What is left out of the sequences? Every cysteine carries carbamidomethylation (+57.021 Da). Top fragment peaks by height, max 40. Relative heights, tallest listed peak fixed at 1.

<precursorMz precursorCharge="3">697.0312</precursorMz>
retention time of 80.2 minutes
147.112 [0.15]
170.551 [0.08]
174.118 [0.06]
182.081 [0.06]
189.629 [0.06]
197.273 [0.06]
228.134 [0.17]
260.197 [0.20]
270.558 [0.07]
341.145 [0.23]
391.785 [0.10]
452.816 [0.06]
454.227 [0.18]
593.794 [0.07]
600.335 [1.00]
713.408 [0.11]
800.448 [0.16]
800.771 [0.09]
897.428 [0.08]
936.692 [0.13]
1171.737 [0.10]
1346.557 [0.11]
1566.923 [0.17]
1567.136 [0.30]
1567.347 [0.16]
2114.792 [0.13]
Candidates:
#1 LNAESDLTAFVQSLPQDIK (90%)
Calculated monoisotopic mass: 2088.0739 Da; Precursor mass error: -1.0 ppm; Explained intensity: 56%; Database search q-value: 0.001; Protein: Transforming growth factor-beta-induced protein ig-h3 (A0A3Q0KT37); Residues: 228-246; Species: Schistosoma mansoni
Identified fragments:
147.112	y1
228.134	b2
260.197	y2
341.145	int PQD
454.227	int LPQD
600.335	y5
713.408	y6
800.448	y7
897.428	b9-18

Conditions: Sample source (organism): Schistosoma mansoni. Sample details: material: esophageal fragment of adult worm; time: adult, 45 days after mouse infection. Protease: trypsin. Acquisition instrument: Q Exactive HF.